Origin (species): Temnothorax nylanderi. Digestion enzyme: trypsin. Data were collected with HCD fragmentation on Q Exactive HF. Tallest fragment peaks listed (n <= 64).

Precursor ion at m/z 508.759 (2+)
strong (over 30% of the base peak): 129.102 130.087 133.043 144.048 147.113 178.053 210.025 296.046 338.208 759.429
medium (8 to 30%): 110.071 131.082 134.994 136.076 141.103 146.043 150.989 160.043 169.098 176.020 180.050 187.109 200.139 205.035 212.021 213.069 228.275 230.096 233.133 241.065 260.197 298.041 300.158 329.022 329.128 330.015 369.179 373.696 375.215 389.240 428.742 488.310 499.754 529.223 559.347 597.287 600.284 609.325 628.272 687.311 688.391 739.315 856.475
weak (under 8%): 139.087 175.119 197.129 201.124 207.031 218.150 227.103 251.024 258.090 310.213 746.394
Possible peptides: {"C[+57.0215]PAEAVELK": 0.99}
Molecular formula: C43H73N11O15S; Theoretical neutral mass: 1015.5008 Da; Explained intensity: 38%
Annotated peaks:
147.113  y1
260.197  y2
389.240  y3
488.310  y4
559.347  y5
688.391  y6
759.429  y7
856.475  y8
428.742  y8++
258.090  b2
329.128  b3
628.272  b6
129.102  y1-H2O
130.087  y1-NH3
739.315  b7-H2O
133.043  a1
230.096  a2
600.284  a6
499.754  p-H2O++
300.158  int. EAV
369.179  int. PAEA
597.287  int. PAEAVE